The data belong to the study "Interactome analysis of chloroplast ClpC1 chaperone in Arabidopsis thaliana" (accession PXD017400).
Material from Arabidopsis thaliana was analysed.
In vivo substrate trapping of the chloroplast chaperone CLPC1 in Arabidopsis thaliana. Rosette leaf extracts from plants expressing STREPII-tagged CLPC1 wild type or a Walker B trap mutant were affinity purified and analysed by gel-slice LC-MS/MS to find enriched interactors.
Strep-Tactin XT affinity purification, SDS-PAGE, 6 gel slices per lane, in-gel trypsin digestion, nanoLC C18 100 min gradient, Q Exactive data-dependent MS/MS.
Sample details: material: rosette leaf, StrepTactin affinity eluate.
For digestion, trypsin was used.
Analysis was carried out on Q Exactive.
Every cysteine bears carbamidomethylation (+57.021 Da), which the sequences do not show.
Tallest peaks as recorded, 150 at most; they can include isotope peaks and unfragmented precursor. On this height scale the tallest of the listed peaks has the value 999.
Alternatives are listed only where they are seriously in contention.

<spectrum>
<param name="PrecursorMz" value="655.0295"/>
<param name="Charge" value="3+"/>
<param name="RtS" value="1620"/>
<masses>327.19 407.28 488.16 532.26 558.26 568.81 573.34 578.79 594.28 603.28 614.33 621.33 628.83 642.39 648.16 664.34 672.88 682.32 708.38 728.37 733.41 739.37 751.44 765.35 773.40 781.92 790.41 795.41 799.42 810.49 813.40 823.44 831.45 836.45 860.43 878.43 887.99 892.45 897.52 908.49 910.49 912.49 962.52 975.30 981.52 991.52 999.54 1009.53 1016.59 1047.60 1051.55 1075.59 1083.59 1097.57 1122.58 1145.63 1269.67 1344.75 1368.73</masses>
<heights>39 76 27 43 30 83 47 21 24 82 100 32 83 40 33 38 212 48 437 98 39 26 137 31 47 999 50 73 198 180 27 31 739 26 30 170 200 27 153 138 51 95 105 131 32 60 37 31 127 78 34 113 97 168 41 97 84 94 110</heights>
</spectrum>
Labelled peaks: 751.44 y(7), 1016.59 y(9), 1145.63 y(10), 1344.75 y(12), 672.88 y(12)(2+), 708.38 y(13)(2+), 781.92 y(14)(2+), 831.45 y(15)(2+), 887.99 y(16)(2+), 1269.67 b(12), 733.41 y(7)-H2O, 628.83 y(11)-NH3(2+), 664.34 y(12)-NH3(2+), 773.40 y(14)-NH3(2+)
Peptide: TSIVFAAQEHKGTSVLFK (prob. 99%)
PTMs: none; Elemental formula: C90H143N23O26; Calculated mass: 1962.0575 Da; Precursor error: +4.7 ppm; Neutral mass: 1962.067 Da